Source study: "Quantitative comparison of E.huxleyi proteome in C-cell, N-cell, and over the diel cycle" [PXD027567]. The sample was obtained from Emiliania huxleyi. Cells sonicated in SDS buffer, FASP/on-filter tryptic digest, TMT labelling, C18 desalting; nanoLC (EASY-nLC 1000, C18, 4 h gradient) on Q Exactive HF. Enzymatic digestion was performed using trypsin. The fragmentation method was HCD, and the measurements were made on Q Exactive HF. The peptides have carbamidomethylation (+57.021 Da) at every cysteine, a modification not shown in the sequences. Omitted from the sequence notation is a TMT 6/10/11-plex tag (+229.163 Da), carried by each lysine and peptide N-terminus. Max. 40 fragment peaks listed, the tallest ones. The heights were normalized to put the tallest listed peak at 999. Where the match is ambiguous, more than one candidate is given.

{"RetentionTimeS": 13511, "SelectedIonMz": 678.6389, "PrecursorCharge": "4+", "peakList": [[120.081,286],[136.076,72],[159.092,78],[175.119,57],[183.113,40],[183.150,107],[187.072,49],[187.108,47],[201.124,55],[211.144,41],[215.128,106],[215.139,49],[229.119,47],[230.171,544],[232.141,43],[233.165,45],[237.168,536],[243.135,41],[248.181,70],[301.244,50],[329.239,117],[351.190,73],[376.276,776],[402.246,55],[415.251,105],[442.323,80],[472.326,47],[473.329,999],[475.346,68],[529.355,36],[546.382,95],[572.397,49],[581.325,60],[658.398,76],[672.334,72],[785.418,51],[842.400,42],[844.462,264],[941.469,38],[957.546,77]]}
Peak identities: 376.276 = y1, 473.329 = y2, 237.168 = y2++, 572.397 = y3, 329.239 = b1, 442.323 = b2, 529.355 = b3, 658.398 = b4, 844.462 = b6, 957.546 = b7, 301.244 = a1, 183.113 = int(LS-H2O), 187.072 = int(AD), 201.124 = int(LS), 215.139 = int(LE-CO), 229.119 = int(DL), 243.135 = int(LE), 230.171 = cleaved tag
Rank 1: VLSEADLLEVNLRDDLDVPK, strong, 90%
PTMs: only the fixed ones | Elemental formula: C114[13C]8H205N27[15N]2O39 | Theoretical neutral mass: 2710.5159 Da | Explained intensity: 70% | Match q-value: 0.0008 | Measured neutral mass: 2710.526 Da